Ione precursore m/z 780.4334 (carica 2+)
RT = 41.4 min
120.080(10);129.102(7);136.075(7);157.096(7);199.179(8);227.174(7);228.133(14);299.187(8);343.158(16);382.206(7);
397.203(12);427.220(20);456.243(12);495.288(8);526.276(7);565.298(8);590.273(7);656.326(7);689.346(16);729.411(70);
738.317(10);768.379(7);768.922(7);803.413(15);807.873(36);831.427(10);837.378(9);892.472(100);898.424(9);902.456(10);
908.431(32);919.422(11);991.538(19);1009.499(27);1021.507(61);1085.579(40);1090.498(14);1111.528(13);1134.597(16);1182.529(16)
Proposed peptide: ILNDLVYPSEIVGK (0.90)
Modifications: none | Formula: C72H118N16O22 | Theoretical neutral mass: 1558.8607 Da | Precursor mass error: -5.4 ppm | Bond coverage: 5 of 13 | Termini: one end was not made by the enzyme | Order not shown by the fragments: N3-D4, P8-K14
Explained peaks: y(1)-H2O (129.102), Imm-Y (136.075), a(2) (199.179), b(2) (227.174), internal LND (343.158), internal PSEI (427.220), b(4) (456.243), y(7) (729.411), y(8) (892.472), y(9) (991.538)

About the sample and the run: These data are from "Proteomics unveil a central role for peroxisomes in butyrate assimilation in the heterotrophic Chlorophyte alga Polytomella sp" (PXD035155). The sample material stems from Polytomella sp. SAG 198.80. Sample conditions: strain: SAG 198.80; material: cells; medium: HAP medium with acetate (1 gC/L); time: exponential growth phase. The digesting enzyme was trypsin. Analysis was carried out on Q Exactive HF.